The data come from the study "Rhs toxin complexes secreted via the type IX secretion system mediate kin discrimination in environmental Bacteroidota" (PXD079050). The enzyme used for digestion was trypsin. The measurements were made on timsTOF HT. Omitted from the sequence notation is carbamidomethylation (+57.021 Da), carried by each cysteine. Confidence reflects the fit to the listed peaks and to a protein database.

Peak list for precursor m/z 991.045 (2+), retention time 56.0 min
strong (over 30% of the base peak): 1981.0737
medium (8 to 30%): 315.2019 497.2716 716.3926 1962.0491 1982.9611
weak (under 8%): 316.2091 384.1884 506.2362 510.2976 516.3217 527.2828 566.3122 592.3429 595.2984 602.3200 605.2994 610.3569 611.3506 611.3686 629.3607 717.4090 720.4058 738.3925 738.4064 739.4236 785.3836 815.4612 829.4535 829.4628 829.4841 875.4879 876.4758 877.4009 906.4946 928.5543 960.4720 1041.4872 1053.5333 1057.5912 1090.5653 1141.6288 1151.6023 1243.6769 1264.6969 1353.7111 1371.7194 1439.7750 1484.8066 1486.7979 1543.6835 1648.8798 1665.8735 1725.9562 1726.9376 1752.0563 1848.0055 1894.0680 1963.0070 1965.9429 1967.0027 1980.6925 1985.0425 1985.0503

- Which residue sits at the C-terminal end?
  Lysine (K)

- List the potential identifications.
  SPAQILQWQ(+0.98)VLSNTVPAK
Chance of being right: 0.99
Other candidates: none

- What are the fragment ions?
  y3 (315.2019); b4 (384.1884); b5 (497.2716); b6-H2O (592.3429); b6 (610.3569); y6-H2O (611.3506); y6 (629.3607); y7 (716.3926); b7-H2O (720.4058); b7 (738.4064); y8 (829.4841); b8-H2O (906.4946); y9 (928.5543); b9 (1053.5333); y10 (1057.5912); y11 (1243.6769); y12-H2O (1353.7111); y12 (1371.7194); y13 (1484.8066); b15-H2O (1648.8798); y15 (1725.9562); y17 (1894.0680); precursor (1981.0737)

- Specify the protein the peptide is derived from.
  Kappa-casein (CSN3, P02668, Bos taurus), residues 90 to 107.